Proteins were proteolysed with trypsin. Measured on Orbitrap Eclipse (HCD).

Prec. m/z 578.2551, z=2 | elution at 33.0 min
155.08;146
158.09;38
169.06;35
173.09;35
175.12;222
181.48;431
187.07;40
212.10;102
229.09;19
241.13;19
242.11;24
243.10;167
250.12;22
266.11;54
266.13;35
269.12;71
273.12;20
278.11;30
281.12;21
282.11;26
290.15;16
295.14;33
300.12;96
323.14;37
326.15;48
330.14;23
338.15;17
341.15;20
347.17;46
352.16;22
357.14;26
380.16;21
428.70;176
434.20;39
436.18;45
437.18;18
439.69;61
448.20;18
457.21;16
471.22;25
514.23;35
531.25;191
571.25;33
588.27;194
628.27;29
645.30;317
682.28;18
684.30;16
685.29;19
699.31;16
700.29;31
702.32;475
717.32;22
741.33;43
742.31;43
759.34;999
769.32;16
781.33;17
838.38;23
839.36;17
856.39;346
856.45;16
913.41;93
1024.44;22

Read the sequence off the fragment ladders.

The precursor at m/z 578.2551 with charge 2+ has a neutral mass of 1154.496 Da.

y ions read from the C-terminal end; the starting point is water plus a proton (19.018):
y1 175.12: +156.10 = R
y2 290.15: +115.03 = D
y3 347.17: +57.02 = G
y4 434.20: +87.03 = S
y5 531.25: +97.05 = P
y6 588.27: +57.02 = G
y7 645.30: +57.03 = G
y8 702.32: +57.02 = G
y9 759.34: +57.02 = G
y10 856.39: +97.05 = P
y11 913.41: +57.02 = G
Beyond the last y ion, up to the whole peptide (MH+): 242.09 = a gap that fits N + Q (order open)

b ions, from the N-terminus, starting at a proton (1.007):
b2 243.10: +242.09 = a gap that fits N + Q (order open)
b3 300.12: +57.02 = G

That gives <242.09>GPGGGGPSGDR; these steps do not settle the rest.

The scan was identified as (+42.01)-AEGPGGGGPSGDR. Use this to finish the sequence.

(+42.01)-AE weighs 242.090, for the gap of 242.09.
Its calculated mass is 1154.495 Da, and the precursor gives 1154.496.

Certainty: confident
What each peak is:
mz,ion
759.34,y9
702.32,y8
856.39,y10
645.30,y7
175.12,y1
588.27,y6
531.25,y5
428.70,y10(2+)
243.10,b2
155.08,internal GP
212.10,internal GPG
300.12,b3
913.41,y11
269.12,internal GPGG
326.15,internal PGGGG
347.17,y3
436.18,b5-18
741.33,y9-18
742.31,y9-17
187.07,internal EG
434.20,y4
158.09,y1-17
514.23,y5-17
169.06,internal EG-18
571.25,y6-17
628.27,y7-17
282.11,b3-18
357.14,internal PSGD
242.11,internal GPS
838.38,y10-18
330.14,y3-17
1024.44,y12-18
341.15,internal EGPG
273.12,y2-17
685.29,y8-17
229.09,internal GGGG
448.20,y11-18(2+)
839.36,y10-17
684.30,y8-18
457.21,y11(2+)
290.15,y2